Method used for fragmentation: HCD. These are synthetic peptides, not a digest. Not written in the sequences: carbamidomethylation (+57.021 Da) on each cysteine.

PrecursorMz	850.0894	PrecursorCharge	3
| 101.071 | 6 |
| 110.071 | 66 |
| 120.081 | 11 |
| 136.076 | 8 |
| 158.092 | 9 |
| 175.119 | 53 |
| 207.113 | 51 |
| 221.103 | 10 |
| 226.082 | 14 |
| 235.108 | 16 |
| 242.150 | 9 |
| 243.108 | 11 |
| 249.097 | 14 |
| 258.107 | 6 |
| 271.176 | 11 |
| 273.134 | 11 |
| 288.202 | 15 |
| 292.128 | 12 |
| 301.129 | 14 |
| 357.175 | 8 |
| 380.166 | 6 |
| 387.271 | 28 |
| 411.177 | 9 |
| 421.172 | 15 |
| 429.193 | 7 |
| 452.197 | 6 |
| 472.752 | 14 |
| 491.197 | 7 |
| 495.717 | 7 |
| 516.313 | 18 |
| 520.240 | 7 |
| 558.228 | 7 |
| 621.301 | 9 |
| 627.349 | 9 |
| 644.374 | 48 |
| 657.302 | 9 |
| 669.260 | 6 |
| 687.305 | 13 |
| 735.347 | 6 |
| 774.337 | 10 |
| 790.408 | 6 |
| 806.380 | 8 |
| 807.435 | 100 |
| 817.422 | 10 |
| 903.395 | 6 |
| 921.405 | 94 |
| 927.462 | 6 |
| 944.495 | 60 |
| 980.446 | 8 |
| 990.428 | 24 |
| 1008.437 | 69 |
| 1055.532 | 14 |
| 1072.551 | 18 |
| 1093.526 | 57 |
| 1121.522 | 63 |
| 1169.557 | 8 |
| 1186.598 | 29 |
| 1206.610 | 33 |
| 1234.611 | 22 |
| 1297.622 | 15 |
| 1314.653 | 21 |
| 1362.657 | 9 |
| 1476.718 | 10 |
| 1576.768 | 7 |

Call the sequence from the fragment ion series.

Precursor m/z = 850.0894, charge = 3+, neutral mass = 2547.246 Da.

y ions in order from the C-terminus, measured from water plus a proton (19.018):
y1 175.119: +156.101 = R
y2 288.202: +113.083 = L/I
y3 387.271: +99.069 = V
y4 516.313: +129.042 = E
y5 644.374: +128.061 = Q
y6 807.435: +163.061 = Y
y7 944.495: +137.060 = H
y8 1072.551: +128.056 = Q
y9 1186.598: +114.047 = N
y10 1314.653: +128.055 = Q
From the last y ion up to MH+: 1233.60 = unidentified residues

Beginning at a proton (1.007), read the b ions from the N-terminus:
b2 235.108: +234.101 = a gap that fits A + Y, or F + S, or H + P (order open)
b ion 621.301: +386.193 = unidentified residues
b ion 735.347: +114.046 = N
b ion 806.380: +71.033 = A
b ion 921.405: +115.025 = D
b ion 1008.437: +87.032 = S
b ion 1121.522: +113.085 = L/I
b ion 1234.611: +113.089 = L/I
b ion 1362.657: +128.046 = Q
b ion 1476.718: +114.061 = N

Together the steps give <234.101><386.193>NADSLLQNQHYQEVLR, with each open stretch written as its mass. Leu and Ile weigh the same, so both are written L.

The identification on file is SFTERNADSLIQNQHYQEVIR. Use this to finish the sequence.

234.101 = SF (calculated 234.100)
386.193 = TER (calculated 386.191)
Peptide mass: 2547.247 Da (calculated).

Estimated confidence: near certain
Assigned peaks:
* 807.435 = y6
* 921.405 = b8
* 1008.437 = b9
* 110.071 = imm(H)
* 1121.522 = b10
* 944.495 = y7
* 1093.526 = a10
* 175.119 = y1
* 207.113 = a2
* 644.374 = y5
* 1206.610 = a11
* 1186.598 = y9
* 387.271 = y3
* 990.428 = b9-H2O
* 1234.611 = b11
* 1314.653 = y10
* 516.313 = y4
* 1072.551 = y8
* 235.108 = b2
* 421.172 = internal-YQE
* 288.202 = y2
* 1297.622 = y10-NH3
* 301.129 = internal-HY
* 1055.532 = y8-NH3
* 472.752 = y7++
* 292.128 = internal-YQ
* 273.134 = internal-HY-CO
* 271.176 = y2-NH3
* 243.108 = internal-QN
* 120.081 = imm(F)
* 1476.718 = b13
* 158.092 = y1-NH3
* 621.301 = b5
* 627.349 = y5-NH3
* 242.150 = internal-IQ
* 1362.657 = b12
* 357.175 = internal-QEV
* 136.076 = imm(Y)
* 980.446 = a9
* 1169.557 = y9-NH3
* 806.380 = b7
* 520.240 = internal-YQEV
* 495.717 = b9-H2O++
* 558.228 = internal-HYQE
* 258.107 = internal-QE
* 927.462 = y7-NH3
* 101.071 = imm(Q)
* 380.166 = internal-NQH
* 735.347 = b6
* 903.395 = b8-H2O
* 452.197 = b8-H2O++
* 790.408 = y6-NH3